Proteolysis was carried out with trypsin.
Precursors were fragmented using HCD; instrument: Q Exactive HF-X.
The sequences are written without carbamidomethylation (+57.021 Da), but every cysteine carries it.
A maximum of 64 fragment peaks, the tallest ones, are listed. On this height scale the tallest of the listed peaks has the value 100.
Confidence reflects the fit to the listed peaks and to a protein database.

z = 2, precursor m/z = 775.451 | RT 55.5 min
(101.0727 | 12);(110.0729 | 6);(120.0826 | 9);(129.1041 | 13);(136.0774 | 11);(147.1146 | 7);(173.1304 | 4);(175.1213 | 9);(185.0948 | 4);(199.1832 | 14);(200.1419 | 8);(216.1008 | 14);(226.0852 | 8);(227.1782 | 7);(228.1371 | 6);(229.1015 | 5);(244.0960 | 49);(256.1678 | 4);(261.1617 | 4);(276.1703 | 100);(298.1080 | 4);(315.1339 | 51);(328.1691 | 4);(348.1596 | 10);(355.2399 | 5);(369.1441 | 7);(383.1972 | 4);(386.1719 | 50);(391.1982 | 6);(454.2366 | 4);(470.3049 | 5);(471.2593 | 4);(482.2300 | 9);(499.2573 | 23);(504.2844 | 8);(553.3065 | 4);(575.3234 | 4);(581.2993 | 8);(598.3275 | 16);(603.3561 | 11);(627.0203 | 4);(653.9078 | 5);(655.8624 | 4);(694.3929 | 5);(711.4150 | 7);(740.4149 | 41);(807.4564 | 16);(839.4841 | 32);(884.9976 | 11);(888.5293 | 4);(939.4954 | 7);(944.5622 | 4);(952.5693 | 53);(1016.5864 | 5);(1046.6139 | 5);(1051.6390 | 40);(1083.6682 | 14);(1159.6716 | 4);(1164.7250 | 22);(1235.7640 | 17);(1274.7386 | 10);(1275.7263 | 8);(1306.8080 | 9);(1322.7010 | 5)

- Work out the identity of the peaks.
  110.0729 → Imm-H
175.1213 → y1
216.1008 → a2
226.0852 → b2-18
244.0960 → b2
256.1678 → int AAL
276.1703 → y2
298.1080 → b3-17
315.1339 → b3
355.2399 → int AALV
369.1441 → b4-17
386.1719 → b4
391.1982 → y3
471.2593 → a5
482.2300 → b5-17
499.2573 → b5
504.2844 → y4
581.2993 → b6-17
598.3275 → b6
603.3561 → y5
653.9078 → y12^2+
694.3929 → b7-17
711.4150 → b7
740.4149 → y6
839.4841 → y7
952.5693 → y8
1046.6139 → b10
1051.6390 → y9
1164.7250 → y10
1235.7640 → y11
1274.7386 → b12
1306.8080 → y12

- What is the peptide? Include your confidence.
    NEAALVLVHVIDTR, high, 99%

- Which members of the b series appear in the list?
  b2, b3, b4, b5, b6, b7, b10 and b12.

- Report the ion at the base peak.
  What appears at m/z 276.1703 is y2, namely the last 2 residues (TR), charge 1+.

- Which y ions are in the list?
  y1, y2, y3, y4, y5, y6, y7, y8, y9, y10, y11 and y12.